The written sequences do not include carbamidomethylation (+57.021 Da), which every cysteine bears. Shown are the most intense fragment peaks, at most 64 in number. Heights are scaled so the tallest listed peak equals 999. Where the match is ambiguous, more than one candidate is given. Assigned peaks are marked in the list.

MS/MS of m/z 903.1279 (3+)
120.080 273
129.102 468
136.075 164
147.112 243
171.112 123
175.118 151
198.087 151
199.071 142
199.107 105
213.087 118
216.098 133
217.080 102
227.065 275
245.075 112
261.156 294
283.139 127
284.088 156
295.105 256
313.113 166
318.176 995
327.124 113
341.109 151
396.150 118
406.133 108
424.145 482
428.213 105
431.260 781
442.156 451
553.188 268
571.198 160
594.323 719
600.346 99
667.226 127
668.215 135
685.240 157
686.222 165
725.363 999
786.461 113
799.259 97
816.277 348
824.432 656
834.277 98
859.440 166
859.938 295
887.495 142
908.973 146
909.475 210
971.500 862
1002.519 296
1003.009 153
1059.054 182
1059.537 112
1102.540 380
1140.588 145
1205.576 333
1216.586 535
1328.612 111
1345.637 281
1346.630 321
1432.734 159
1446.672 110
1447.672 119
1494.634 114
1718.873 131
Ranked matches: unidentified
Neutral mass: 2706.362 Da

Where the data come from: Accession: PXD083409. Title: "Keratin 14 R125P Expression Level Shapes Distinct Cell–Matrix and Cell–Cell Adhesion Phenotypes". In terms of species, the sample is from Homo sapiens. Sample details: material: integrin adhesion complexes from keratinocytes; time: 72 h culture; extract: DTBP-crosslinked integrin adhesion complex isolation, in-gel trypsin digestion. Digest: trypsin. Spectra from Q Exactive HF.